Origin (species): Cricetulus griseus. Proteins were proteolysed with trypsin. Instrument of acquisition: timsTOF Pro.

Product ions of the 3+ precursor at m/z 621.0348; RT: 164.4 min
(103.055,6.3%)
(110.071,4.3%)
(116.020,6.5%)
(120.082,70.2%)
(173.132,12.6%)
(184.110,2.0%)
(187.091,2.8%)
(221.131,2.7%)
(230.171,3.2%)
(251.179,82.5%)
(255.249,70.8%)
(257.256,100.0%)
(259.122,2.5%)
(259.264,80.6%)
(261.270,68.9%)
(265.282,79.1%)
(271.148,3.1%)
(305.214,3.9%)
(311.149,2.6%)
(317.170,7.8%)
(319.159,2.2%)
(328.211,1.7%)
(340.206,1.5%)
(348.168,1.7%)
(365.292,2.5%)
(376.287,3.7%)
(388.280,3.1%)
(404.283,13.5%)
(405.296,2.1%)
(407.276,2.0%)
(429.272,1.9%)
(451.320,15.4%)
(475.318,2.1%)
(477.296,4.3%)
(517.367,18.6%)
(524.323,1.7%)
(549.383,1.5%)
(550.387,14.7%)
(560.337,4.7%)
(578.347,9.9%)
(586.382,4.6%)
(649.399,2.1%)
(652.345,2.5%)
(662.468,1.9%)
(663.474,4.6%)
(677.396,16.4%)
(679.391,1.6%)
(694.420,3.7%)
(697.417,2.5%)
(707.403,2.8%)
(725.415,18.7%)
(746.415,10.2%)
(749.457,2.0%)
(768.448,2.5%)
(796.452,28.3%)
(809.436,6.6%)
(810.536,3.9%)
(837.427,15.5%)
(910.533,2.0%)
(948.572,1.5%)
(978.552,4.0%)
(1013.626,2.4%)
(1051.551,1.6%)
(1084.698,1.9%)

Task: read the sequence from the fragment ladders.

Given a precursor m/z of 621.0348 and a charge of 3+, the neutral mass equals 1860.083 Da.

y ladder as read from the C-terminus, with water plus a proton (19.018) as the base:
y1 451.320: +432.302 = K(+304.21)
y2 550.387: +99.067 = V
y3 663.474: +113.087 = L/I
y4 810.536: +147.062 = F
Remainder from the last y ion to MH+: 1050.55 = residues left unassigned

With a proton (1.007) as the starting point, the b ladder from the N-terminus reads:
b1 404.283: +403.276 = V with the terminal +304.21
b2 517.367: +113.084 = L/I
b3 677.396: +160.029 = C(+57.02)
b4 837.427: +160.031 = C(+57.02)
b6 1051.551: +214.124 = a gap, perhaps L/I + T

From these steps alone: [TMTpro]-VLC[Carbamidomethyl]C[Carbamidomethyl]<214.124>FLVK[TMTpro]. Leu and Ile weigh the same, so both are written L.

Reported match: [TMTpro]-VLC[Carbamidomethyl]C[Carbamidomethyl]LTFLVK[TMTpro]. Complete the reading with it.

Gap 214.124 -> LT (214.132)
Its calculated mass is 1860.086 Da, and the precursor gives 1860.083.

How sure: 99%
Assignments:
451.32 y1
550.39 y2
663.47 y3
810.54 y4
404.28 b1
517.37 b2
677.40 b3
837.43 b4
1051.55 b6
376.29 a1
649.40 a3
809.44 a4
120.08 imm. F
305.21 tag ion